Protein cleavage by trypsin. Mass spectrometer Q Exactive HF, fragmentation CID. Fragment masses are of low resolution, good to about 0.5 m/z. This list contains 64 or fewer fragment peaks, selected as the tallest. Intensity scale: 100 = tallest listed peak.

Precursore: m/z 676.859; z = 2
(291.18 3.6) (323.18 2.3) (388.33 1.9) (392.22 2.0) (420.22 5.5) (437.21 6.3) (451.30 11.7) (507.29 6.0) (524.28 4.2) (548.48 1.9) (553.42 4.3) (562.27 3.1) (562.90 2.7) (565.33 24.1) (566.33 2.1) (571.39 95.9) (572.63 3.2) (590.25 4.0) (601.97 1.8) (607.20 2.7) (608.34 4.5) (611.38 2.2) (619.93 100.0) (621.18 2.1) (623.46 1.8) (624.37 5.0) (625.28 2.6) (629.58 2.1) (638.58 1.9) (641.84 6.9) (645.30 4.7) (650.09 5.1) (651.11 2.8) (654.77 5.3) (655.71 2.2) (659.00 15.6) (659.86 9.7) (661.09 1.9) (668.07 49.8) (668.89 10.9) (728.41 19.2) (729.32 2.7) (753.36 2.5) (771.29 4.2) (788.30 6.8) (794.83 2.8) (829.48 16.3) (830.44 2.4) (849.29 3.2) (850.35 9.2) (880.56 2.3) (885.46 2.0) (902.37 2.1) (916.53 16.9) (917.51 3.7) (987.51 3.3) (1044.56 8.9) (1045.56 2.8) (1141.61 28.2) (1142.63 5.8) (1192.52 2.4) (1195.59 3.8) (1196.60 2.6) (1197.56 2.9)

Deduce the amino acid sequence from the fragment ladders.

In neutral form, the 2+ precursor at m/z 676.859 has a mass of 1351.703 Da.

y series, C-terminal end first, starting from the mass of water plus a proton (19.018):
y1 451.30: +432.28 = K(+304.21)
y2 565.33: +114.03 = N
y3 728.41: +163.08 = Y
y4 829.48: +101.07 = T
y5 916.53: +87.05 = S
y6 987.51: +70.98 = A
y7 1044.56: +57.05 = G
y8 1141.61: +97.05 = P
Intact peptide (MH+) less the final y ion: 211.10 = a gap consistent with N + P

b-ion series, N-terminus onward, starting at 1.007 (a proton):
b? 437.21: +436.20 = an open gap
b? 524.28: +87.07 = S
b? 625.28: +101.00 = T
b? 788.30: +163.02 = Y
b? 902.37: +114.07 = N
From the end of the b ladder to the whole peptide (MH+, less water): 432.33 = K(+304.21)

These steps get as far as [211.10 Da]PGASTYNK[TMTpro], leaving the gaps open.

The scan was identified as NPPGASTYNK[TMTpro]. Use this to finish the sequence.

211.10 = NP (calculated 211.096)
Its calculated mass is 1351.706 Da, and the precursor gives 1351.703.

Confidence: firm, 99%
Peak annotations:
y9++ 619.93
y8++ 571.39
precursor-H2O++ 668.07
y8 1141.61
y2 565.33
y3 728.41
y5 916.53
y4 829.48
y1 451.30
y7 1044.56
b8 788.30
b5 437.21
b6-NH3 507.29
y8 iso1 1142.63
b5-NH3 420.22
b7-NH3 608.34
b8-NH3 771.29
b6 524.28
y5 iso1 917.51
b3-H2O 291.18
y6 987.51
y7 iso1 1045.56
y3 iso1 729.32
b7-H2O 607.20
b7 625.28
y4 iso1 830.44
b9 902.37
y2 iso1 566.33
b9-NH3 885.46